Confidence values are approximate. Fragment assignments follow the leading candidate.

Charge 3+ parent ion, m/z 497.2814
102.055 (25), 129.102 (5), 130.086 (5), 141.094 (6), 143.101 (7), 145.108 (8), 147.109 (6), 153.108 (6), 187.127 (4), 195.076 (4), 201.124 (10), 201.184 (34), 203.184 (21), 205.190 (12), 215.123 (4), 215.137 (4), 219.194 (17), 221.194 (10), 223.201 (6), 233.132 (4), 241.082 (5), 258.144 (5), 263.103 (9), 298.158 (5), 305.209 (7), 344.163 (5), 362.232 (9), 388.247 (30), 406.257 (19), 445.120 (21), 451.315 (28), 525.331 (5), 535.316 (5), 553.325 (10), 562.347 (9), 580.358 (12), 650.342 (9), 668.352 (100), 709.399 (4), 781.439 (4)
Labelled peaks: 451.32 is y1 +K(+304.21), 580.36 is y2 +E, 709.40 is y3 +E, 406.26 is b1 +(+304.21)-T, 553.33 is b2 +F, 668.35 is b3 +D, 781.44 is b4 +L, 562.35 is y2-H2O, 535.32 is b2-H2O, 650.34 is b3-H2O, 525.33 is a2, 263.10 is internal FD, 102.06 is Imm-E, 305.21 is intact tag
What it could be:
1. (+304.21)-TFDLEEK(+304.21) (confidence 0.50)
2. (+304.21)-TFDIEEK(+304.21) (confidence 0.50)

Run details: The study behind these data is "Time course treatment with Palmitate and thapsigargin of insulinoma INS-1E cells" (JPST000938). Organism: Rattus rattus. Sample details: material: INS-1E insulinoma cells; strain: INS-1E. Enzymatic digestion was performed using trypsin. The fragmentation method was HCD, and the measurements were made on LTQ Orbitrap Velos.